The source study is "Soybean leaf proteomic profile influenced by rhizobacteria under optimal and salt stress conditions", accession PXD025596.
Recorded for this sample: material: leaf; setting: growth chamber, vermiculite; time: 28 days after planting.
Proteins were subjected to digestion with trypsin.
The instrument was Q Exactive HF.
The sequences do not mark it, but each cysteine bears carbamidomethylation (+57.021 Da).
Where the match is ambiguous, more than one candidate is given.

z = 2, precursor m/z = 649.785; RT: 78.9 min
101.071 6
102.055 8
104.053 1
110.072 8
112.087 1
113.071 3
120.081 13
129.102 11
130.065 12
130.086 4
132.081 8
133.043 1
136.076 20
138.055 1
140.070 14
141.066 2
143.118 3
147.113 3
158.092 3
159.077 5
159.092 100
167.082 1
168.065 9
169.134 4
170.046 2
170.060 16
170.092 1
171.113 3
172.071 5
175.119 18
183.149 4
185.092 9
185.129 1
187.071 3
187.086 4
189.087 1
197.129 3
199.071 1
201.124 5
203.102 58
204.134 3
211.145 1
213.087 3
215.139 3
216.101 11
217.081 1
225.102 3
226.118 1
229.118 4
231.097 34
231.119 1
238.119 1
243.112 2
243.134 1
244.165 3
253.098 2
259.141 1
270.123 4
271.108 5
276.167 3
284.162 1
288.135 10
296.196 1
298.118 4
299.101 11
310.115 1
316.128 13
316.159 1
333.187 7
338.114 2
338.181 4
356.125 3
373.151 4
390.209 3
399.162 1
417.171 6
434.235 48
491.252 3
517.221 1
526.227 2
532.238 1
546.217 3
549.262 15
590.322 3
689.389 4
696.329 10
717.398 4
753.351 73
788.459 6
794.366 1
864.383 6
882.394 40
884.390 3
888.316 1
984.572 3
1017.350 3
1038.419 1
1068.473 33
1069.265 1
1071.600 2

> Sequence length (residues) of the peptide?
Residue count: 11.

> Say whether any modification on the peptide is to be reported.
No, nothing to report.

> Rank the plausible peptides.
TEWEGFDTGTR (confidence 99%)

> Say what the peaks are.
159.092 = Imm-W | 753.351 = y7 | 203.102 = a2 | 434.235 = y4 | 882.394 = y8 | 231.097 = b2 | 1068.473 = y9 | 175.119 = y1 | 549.262 = y5 | 316.128 = EW internal | 120.081 = Imm-F | 288.135 = EW-CO internal | 696.329 = y6 | 102.055 = Imm-E | 333.187 = y3 | 864.383 = y8-H2O | 159.077 = TG internal | 298.118 = EW-H2O internal | 373.151 = WEG internal | 187.071 = EG internal | 546.217 = b4 | 158.092 = y1-NH3 | 276.167 = y2 | 213.087 = b2-H2O | 141.066 = TG-H2O internal | 526.227 = y9-NH3^2 | 217.081 = DT internal | 112.087 = Imm-R-NH3 | 532.238 = y5-NH3 | 316.159 = y3-NH3 | 259.141 = y2-NH3 | 199.071 = DT-H2O internal | 189.087 = DT-CO internal | 399.162 = b3-H2O
Probably co-isolated: VESPVVVVTGASR [z=2] - 229.118 = b2 | 390.209 = y4 | 590.322 = y6 | 689.389 = y7 | 788.459 = y8